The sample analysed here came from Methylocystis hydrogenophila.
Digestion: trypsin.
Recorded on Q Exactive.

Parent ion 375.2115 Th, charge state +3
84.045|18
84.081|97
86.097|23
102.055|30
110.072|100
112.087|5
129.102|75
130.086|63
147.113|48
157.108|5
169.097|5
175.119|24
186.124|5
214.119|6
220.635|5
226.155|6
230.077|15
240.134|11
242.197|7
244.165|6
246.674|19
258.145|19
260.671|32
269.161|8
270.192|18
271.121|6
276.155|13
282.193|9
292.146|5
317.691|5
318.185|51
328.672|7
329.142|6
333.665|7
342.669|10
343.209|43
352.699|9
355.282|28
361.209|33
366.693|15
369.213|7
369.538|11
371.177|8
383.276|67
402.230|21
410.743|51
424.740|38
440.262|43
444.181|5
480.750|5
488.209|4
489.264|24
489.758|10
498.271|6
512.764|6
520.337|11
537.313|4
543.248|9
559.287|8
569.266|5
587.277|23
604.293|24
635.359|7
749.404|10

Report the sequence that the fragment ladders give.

A precursor at m/z 375.2115 with charge 3+ means a neutral mass of 1122.613 Da.

The y series goes from the C-terminus, and its starting value is water plus a proton (19.018):
y1 147.113: +128.095 = K
y2 276.155: +129.042 = E
y4 489.264: +213.109 = possibly G + R, or N + V
y5 604.293: +115.029 = D
Final y -> MH+: 519.33 = an unassigned stretch

In the b series, reading runs from the N-terminus and begins at a proton (1.007):
b2 270.192: +269.185 = possibly L/I + R
b3 383.276: +113.084 = L/I
b4 520.337: +137.061 = H
b5 635.359: +115.022 = D
b6 749.404: +114.045 = N
Spacing between the final b ion and MH+ minus water: 356.21 = an unassigned stretch

Across the two ladders, b 749.404 to the complement of y 276.155: 99.07 = V

From these steps alone: [gap 269.185]LHDNVEK. I and L are not distinguished.

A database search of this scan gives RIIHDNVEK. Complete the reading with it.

The gap of 269.185 is RI, calculated 269.185.
Whole peptide: calculated 1122.615 Da, measured 1122.613.

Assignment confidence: confident, 99%
Labelled peaks: y1 +K 147.113, y2 +E 276.155, y4 +NV 489.264, y5 +D 604.293, y6^2+ +H 371.177, b2 +RI 270.192, b3 +I 383.276, b4 +H 520.337, b4^2+ 260.671, b5 +D 635.359, b5^2+ 318.185, b6 +N 749.404, b7^2+ +V 424.740, y1-H2O 129.102, y1-NH3 130.086, y2-H2O 258.145, b6-NH3^2+ 366.693, b8-NH3^2+ 480.750, a2 242.197, a3 355.282, precursor-H2O^3+ 369.213, precursor-NH3^3+ 369.538, int(NV-CO) 186.124, int(NV) 214.119, int(DN) 230.077, immonium E-H2O 84.045, immonium K-NH3 84.081, immonium L/I 86.097, immonium E 102.055, immonium H 110.072, immonium R-NH3 112.087